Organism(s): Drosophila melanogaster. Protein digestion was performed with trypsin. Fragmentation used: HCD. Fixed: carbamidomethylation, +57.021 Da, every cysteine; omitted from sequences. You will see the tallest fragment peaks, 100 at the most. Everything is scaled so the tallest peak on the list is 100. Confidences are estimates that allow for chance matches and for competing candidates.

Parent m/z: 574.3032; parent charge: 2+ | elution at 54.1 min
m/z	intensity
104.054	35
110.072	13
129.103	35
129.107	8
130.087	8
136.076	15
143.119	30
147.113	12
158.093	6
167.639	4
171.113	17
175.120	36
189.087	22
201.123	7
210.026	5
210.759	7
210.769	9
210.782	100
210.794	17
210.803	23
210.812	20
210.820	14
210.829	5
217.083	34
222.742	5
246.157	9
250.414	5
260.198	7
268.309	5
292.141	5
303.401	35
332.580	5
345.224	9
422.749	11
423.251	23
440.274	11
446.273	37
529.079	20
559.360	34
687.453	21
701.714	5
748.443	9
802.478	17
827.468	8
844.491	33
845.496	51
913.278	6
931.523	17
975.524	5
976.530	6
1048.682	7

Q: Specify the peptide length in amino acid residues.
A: Peptide length = 10 residues.

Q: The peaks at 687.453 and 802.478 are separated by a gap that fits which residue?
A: The gap comes to 115.025. The residue that fits is aspartate (D), residue mass 115.027.

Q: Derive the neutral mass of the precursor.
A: Take the m/z, subtract 1.00728, multiply what remains by 2, and you get 1146.592 Da.

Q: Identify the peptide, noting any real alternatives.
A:
#1 SEEDKLTVAR (confidence 0.99)

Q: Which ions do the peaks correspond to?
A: 175.120 y1 | 246.157 y2 | 345.224 y3 | 446.273 y4 | 559.360 y5 | 687.453 y6 | 802.478 y7 | 931.523 y8 | 217.083 b2 | 158.093 y1-17 | 189.087 a2

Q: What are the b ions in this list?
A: b2.

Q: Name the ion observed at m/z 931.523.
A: Identity of m/z 931.523: y8 - the last 8 residues (EDKLTVAR), charge 1+.